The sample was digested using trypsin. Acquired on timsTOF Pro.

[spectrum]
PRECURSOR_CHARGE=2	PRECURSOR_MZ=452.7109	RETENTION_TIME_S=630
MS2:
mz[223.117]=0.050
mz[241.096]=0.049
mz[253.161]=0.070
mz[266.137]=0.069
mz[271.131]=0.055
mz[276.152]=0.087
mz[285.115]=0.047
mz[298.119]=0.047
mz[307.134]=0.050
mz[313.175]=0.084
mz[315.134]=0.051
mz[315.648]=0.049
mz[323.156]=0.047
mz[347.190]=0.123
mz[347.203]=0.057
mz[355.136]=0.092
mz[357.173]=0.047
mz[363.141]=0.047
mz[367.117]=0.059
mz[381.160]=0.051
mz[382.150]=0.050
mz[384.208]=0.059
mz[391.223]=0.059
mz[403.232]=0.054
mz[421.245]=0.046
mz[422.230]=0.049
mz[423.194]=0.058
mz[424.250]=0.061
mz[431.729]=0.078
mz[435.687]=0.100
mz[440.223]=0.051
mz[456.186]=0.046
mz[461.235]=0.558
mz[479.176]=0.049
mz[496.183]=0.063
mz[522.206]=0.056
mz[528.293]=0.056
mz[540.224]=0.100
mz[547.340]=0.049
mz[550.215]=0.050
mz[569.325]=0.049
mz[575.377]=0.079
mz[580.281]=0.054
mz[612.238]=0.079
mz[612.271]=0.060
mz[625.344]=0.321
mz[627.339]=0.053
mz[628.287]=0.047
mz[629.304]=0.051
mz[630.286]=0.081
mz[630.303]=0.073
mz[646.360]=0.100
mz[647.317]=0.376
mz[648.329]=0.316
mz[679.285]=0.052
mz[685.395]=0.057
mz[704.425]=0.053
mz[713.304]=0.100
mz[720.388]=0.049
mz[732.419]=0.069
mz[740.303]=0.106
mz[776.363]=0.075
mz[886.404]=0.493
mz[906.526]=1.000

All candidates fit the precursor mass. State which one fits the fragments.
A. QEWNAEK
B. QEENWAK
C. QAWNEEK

A
Matched b and y ion counts: 5 for A, 2 for B and 2 for C.

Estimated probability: 99%
Fragment annotation:
  276.152 y(2)
  347.190 y(3)
  461.235 y(4)
  647.317 y(5)
  776.363 y(6)
  629.304 y(5)-H2O
  630.286 y(5)-NH3
  315.648 y(5)-NH3²⁺
  540.224 b(4)-H2O
  612.238 b(5)-NH3
  740.303 b(6)-H2O